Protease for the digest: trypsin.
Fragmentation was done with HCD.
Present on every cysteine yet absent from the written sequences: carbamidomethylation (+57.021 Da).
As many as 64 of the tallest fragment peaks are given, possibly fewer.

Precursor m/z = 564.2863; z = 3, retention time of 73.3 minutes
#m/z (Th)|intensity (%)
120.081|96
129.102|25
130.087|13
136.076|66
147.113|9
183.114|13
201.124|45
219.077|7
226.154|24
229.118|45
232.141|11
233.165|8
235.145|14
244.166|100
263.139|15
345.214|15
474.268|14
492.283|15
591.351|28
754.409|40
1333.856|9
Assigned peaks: y1 +K at 147.113 | y2 +P at 244.166 | y3 +T at 345.214 | y4 +F at 492.283 | y5 +V at 591.351 | y6 +Y at 754.409 | b2 +ID at 229.118 | y1-H2O at 129.102 | y1-NH3 at 130.087 | y2-H2O at 226.154 | y4-H2O at 474.268 | a2 at 201.124 | int(VY-CO) at 235.145 | int(VY) at 263.139 | imm F at 120.081 | imm Y at 136.076
Peptide: IDLFSDM(ox)VYVFTPK
Est. probability: 99%
Modified residues: oxidation on M7 | Calculated mass: 1689.8324 Da | Bonds covered: 7 of 13 | Taxon: Bacillus subtilis | Neutral mass: 1689.837 Da | Residues whose order the peaks leave open: I1-D2, L3-V8